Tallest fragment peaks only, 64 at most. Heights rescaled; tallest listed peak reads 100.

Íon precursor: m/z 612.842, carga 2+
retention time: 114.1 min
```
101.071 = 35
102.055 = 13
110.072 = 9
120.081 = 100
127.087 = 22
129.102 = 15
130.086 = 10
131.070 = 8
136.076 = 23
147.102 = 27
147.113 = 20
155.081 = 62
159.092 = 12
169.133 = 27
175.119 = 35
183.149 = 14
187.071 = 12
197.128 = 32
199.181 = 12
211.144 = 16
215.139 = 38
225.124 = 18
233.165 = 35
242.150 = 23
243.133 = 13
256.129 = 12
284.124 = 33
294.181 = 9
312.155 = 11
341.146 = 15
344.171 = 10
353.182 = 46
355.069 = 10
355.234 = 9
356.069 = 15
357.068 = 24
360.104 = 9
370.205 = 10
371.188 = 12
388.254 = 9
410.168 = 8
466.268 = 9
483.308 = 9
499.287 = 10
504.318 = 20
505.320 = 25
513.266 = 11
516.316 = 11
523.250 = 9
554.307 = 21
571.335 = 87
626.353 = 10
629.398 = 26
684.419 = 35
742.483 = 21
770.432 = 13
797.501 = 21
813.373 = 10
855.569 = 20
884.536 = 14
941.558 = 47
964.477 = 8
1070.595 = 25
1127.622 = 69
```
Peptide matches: {"PGEGSLLPLWR": 0.99}
PTMs: none | Formula: C57H89N15O15 | Calculated mass: 1223.6663 Da | Intensity explained: 39% | Bond coverage: 8 of 10
Fragment annotation:
- 571.34: y4
- 1127.62: y10
- 155.08: b2
- 941.56: y8
- 175.12: y1
- 684.42: y5
- 284.12: b3
- 1070.60: y9
- 127.09: a2
- 797.50: y6
- 554.31: y4-NH3
- 341.15: b4
- 884.54: y7
- 102.06: imm E
- 159.09: imm W
- 256.13: a3
- 344.17: y2-NH3
- 523.25: b6-H2O
- 410.17: b5-H2O

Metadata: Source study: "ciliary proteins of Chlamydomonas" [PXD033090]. The sample was sourced from Chlamydomonas reinhardtii. Digestion enzyme: trypsin. MS instrument: Q Exactive HF | fragmentation: HCD.